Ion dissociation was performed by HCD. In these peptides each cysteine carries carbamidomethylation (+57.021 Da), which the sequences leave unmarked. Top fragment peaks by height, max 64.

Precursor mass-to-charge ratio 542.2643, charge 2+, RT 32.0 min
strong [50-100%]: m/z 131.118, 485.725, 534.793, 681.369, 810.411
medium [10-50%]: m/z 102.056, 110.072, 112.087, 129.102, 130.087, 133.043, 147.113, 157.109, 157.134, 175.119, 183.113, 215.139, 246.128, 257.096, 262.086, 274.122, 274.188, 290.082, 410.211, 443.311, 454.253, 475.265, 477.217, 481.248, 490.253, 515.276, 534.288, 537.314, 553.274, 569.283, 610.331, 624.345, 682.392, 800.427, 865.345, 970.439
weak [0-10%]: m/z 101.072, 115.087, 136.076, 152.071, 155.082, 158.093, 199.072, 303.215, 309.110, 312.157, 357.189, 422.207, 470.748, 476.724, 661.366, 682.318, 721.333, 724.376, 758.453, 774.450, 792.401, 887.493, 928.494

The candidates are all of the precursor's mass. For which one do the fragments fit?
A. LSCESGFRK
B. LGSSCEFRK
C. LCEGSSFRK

Choice C, LCEGSSFRK.

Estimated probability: 0.99
Assignments: 147.113 is y1, 303.215 is y2, 537.314 is y4, 624.345 is y5, 681.369 is y6, 810.411 is y7, 970.439 is y8, 485.725 is y8^2+, 274.122 is b2, 129.102 is y1-H2O, 130.087 is y1-NH3, 792.401 is y7-H2O, 476.724 is y8-H2O^2+, 477.217 is y8-NH3^2+, 246.128 is a2, 102.056 is imm E, 112.087 is imm R-NH3, 133.043 is imm C(cam)